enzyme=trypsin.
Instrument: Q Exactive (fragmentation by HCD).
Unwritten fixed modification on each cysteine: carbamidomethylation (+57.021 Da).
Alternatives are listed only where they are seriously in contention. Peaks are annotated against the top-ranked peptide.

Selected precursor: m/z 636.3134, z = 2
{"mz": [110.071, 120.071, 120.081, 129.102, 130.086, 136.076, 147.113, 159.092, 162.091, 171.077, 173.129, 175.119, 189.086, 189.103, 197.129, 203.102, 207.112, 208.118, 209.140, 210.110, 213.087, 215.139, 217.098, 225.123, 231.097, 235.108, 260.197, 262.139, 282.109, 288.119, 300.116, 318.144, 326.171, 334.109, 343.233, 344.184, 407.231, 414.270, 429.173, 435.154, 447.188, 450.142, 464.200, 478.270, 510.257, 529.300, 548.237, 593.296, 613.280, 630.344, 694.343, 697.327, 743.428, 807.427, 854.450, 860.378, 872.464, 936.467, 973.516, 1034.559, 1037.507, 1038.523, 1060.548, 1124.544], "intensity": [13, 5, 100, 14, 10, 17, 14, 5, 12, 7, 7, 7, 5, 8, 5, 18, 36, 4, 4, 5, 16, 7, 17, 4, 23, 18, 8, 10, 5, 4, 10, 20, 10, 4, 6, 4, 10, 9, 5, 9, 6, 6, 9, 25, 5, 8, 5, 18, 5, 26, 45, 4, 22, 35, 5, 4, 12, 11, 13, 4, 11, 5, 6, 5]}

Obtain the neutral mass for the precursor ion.
In daltons, 1270.612, from (m/z − 1.00728) × 2.

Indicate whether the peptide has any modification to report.
Yes (oxidation on M9).

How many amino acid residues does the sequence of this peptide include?
Length: 11 residues.

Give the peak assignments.
y1 (147.113), y2 (260.197), y3 (407.231), y4 (478.270), y5 (593.296), y6 (694.343), y7 (807.427), y8 (936.467), y9 (1037.507), y10 (1124.544), b2 (235.108), y1-18 (129.102), y1-17 (130.086), y3-64 (343.233), y4-64 (414.270), y5-64 (529.300), y6-64 (630.344), y7-64 (743.428), y9-64 (973.516), y9-18(2+) (510.257), y10-64 (1060.548), b2-18 (217.098), b3-18 (318.144), b4-18 (447.188), a2 (207.112), int. ST-18 (171.077), int. ST (189.086), int. LT-18 (197.129), int. TE-28 (203.102), int. TE-18 (213.087), int. LT (215.139), int. TE (231.097), int. TDA (288.119), int. TEL-18 (326.171), int. DAM[+15.9949] (334.109), int. TEL (344.184), int. TDAM[+15.9949] (435.154), immonium F (120.081), a2 iso1 (208.118)

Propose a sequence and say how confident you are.
FSTELTDAM[+15.9949]IK
Posterior probability: 99%
Other contenders: none close

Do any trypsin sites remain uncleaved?
No missed sites.

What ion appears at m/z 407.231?
m/z 407.231 = y3; the last 3 residues (MIK), charge 1+.